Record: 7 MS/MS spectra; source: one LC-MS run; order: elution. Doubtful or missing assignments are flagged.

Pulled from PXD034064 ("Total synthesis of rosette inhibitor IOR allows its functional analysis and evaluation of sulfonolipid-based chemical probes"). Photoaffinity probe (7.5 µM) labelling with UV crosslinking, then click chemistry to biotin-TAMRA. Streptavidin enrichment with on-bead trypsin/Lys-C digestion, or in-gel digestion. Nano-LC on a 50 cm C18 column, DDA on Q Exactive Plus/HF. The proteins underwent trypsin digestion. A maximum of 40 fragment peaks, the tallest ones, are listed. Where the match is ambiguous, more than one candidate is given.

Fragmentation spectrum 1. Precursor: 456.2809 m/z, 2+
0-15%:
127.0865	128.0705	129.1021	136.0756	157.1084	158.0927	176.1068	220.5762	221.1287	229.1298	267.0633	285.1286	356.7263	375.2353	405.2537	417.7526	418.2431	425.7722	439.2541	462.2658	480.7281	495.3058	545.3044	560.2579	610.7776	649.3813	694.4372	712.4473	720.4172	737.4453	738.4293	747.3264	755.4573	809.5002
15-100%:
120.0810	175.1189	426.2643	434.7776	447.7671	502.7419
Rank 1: RPQLK(+43.01)AR - high
Fragment assignments: 157.1084 = y1-18, 158.0927 = y1-17, 175.1189 = y1, 229.1298 = y2-17, 447.7671 = precursor-17^2+, 495.3058 = b4, 649.3813 = b5-17, 720.4172 = b6-17, 737.4453 = b6, 738.4293 = y6-17, 755.4573 = y6

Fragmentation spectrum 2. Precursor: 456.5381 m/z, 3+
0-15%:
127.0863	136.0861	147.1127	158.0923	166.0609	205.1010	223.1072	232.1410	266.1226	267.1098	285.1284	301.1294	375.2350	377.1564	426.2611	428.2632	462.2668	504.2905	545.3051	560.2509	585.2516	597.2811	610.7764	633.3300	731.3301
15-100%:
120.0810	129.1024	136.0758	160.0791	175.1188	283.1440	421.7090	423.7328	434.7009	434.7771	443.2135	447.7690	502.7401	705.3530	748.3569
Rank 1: MTSYHDEAK(+43.01)SR - high
Fragment assignments: 136.0758 = imm Y, 158.0923 = y1-17, 175.1188 = y1, 205.1010 = a2, 434.7009 = y7-17^2+, 443.2135 = y7^2+, 504.2905 = y4, 633.3300 = y5, 731.3301 = y6-17, 748.3569 = y6

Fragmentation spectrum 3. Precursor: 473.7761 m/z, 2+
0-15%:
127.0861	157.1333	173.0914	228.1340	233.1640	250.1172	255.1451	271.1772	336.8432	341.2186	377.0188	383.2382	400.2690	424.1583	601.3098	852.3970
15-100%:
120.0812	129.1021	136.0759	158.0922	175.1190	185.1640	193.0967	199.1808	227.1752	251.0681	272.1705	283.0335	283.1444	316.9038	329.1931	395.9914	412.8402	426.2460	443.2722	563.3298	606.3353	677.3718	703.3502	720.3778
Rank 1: IINYPK(+43.01)R - high
Fragment assignments: 136.0759 = imm Y, 158.0922 = y1-17, 175.1190 = y1, 199.1808 = a2, 227.1752 = b2, 228.1340 = internal IN, 329.1931 = y2-17, 341.2186 = b3, 426.2460 = y3-17, 443.2722 = y3, 606.3353 = y4, 703.3502 = y5-17, 720.3778 = y5

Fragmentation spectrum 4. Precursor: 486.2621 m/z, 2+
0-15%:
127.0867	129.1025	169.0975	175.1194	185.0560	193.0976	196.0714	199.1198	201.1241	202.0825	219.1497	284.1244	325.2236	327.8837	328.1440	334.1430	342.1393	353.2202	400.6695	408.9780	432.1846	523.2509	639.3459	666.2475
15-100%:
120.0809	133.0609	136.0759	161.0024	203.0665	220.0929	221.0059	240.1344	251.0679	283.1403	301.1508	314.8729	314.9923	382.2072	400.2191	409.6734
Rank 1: EK(+43.01)VPAALSN - high
Fragment assignments: 133.0609 = y1, 169.0975 = internal PA, 201.1241 = internal LS, 202.0825 = y2-18, 203.0665 = y2-17, 220.0929 = y2, 240.1344 = b4-18^2+, 283.1403 = b2-18, 284.1244 = b2-17, 301.1508 = b2, 353.2202 = internal PAAL, 382.2072 = b3-18, 400.2191 = b3, 639.3459 = b6

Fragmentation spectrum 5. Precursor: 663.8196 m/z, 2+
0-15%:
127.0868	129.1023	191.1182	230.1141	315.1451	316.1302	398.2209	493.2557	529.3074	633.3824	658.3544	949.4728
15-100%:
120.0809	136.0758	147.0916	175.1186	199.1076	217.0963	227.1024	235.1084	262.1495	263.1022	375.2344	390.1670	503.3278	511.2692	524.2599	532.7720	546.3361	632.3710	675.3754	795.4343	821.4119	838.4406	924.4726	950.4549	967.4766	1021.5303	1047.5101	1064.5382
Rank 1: FDPEYEK(+43.01)ISR - high
Fragment assignments: 120.0809 = imm F, 136.0758 = imm Y, 175.1186 = y1, 199.1076 = internal PE-28, 227.1024 = internal PE, 235.1084 = a2, 262.1495 = y2, 263.1022 = b2, 375.2344 = y3, 390.1670 = internal PEY, 524.2599 = y8-17^2+, 529.3074 = y4-17, 532.7720 = y8^2+, 546.3361 = y4, 658.3544 = y5-17, 675.3754 = y5, 821.4119 = y6-17, 838.4406 = y6, 949.4728 = y7-18, 950.4549 = y7-17, 967.4766 = y7, 1047.5101 = y8-17, 1064.5382 = y8

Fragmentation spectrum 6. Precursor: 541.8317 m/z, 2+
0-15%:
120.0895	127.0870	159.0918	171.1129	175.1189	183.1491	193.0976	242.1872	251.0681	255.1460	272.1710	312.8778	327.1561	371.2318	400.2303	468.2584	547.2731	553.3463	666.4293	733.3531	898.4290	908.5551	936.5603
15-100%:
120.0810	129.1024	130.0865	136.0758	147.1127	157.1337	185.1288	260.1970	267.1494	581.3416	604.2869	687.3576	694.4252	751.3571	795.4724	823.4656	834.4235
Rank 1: SLPPKK(+43.01)EIK - very low
Fragment assignments: 129.1024 = y1-18, 130.0865 = y1-17, 147.1127 = y1, 242.1872 = y2-18, 260.1970 = y2, 371.2318 = y3-18, 666.4293 = a6, 694.4252 = b6, 795.4724 = a7, 823.4656 = b7, 908.5551 = a8, 936.5603 = b8

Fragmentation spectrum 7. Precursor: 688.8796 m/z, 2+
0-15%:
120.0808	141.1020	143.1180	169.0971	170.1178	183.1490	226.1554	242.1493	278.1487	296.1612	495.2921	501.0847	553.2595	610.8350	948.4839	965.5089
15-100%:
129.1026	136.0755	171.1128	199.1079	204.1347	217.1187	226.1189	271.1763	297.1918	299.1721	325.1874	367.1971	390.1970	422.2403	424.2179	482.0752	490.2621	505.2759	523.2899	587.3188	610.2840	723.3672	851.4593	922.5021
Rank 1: IGAGLAK(+43.01)LGYGEGK - moderate
Fragment assignments: 129.1026 = y1-18, 136.0755 = imm Y, 143.1180 = a2, 171.1128 = b2, 204.1347 = y2, 242.1493 = b3, 271.1763 = a4, 299.1721 = b4, 390.1970 = y4, 505.2759 = internal K(+43.01)LGY, 553.2595 = y5, 587.3188 = b12^2+, 610.2840 = y6, 723.3672 = y7, 948.4839 = y9-17, 965.5089 = y9